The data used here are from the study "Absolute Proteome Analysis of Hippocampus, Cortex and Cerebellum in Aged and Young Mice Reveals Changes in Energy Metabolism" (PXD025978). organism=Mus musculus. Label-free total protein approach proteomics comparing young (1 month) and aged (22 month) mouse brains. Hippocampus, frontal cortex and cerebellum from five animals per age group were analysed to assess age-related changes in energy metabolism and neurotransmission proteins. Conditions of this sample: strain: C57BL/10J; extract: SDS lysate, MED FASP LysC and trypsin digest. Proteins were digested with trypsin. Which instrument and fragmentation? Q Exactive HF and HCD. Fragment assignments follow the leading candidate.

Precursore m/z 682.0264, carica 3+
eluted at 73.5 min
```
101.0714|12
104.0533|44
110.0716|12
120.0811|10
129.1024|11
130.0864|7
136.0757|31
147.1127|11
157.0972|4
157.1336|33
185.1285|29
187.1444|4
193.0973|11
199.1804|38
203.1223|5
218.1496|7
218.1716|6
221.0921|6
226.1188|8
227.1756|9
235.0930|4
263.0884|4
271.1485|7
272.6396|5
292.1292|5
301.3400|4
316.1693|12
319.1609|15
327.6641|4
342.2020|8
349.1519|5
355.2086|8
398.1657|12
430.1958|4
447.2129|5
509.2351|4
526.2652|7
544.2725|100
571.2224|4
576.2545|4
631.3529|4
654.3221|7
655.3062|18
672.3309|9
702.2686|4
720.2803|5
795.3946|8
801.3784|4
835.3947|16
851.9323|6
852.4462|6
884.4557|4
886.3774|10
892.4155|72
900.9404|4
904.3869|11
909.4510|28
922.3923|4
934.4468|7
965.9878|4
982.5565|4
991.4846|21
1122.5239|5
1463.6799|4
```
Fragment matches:
101.0714	imm(Q)
104.0533	imm(M)
110.0716	imm(H)
129.1024	y1-H2O
130.0864	y1-NH3
136.0757	imm(Y)
147.1127	y1
199.1804	a2
218.1496	y2
227.1756	b2
342.2020	b3
355.2086	y3
631.3529	y5
795.3946	y14(2+)
851.9323	y15(2+)
900.9404	y16-NH3(2+)
909.4510	y16(2+)
934.4468	y8
965.9878	y17(2+)
Peptide matches:
* LIDIARQTAQGMDYLHAK, 99%
Modified residues: none; Elemental formula: C89H146N26O27S; Mass error: +0.1 ppm; Cleavages seen: 9 of 17; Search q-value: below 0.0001; Precursor neutral mass: 2043.057 Da; Residues the ladder does not order: A5-Q10, G11-D13, Y14-L15
Further peaks fit a co-eluting peptide: ALMMESGTTMVGYQPQGDK/3 at m/z 681.98, with b2 185.1285, b3 316.1693, y3 319.1609, y5 544.2725, b5 576.2545, y6 672.3309, y7 835.3947, y8 892.4155, y9 991.4846, y10 1122.5239